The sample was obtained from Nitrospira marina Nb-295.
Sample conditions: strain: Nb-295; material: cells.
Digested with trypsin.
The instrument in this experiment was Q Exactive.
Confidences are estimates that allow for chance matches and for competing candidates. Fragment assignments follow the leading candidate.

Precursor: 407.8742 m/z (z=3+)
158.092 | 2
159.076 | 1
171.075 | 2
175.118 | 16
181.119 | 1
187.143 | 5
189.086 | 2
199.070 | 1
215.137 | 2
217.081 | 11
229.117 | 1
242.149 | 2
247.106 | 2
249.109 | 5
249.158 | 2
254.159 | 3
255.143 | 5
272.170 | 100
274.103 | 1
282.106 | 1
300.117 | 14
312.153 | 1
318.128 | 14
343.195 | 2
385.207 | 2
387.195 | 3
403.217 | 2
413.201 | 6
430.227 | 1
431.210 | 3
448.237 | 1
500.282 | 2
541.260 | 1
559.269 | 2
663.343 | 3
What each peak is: 158.092 -> y1-NH3 | 175.118 -> y1 | 187.143 -> int TL-CO | 189.086 -> a2 | 199.070 -> b2-H2O | 215.137 -> int TL | 217.081 -> b2 | 229.117 -> int LD | 242.149 -> int LQ | 254.159 -> y2-H2O | 255.143 -> y2-NH3 | 272.170 -> y2 | 300.117 -> b3-H2O | 318.128 -> b3 | 343.195 -> int TLQ | 387.195 -> y3 | 403.217 -> a4 | 413.201 -> b4-H2O | 431.210 -> b4 | 500.282 -> y4 | 541.260 -> b5-H2O | 559.269 -> b5 | 663.343 -> y5
Peptide: TDTLQYLDPR
Match confidence: confident
Close rivals: n/a
Mods: none
Chemical formula: C53H84N14O19
Calculated monoisotopic mass: 1220.6037 Da
Share of listed intensity explained: 90%
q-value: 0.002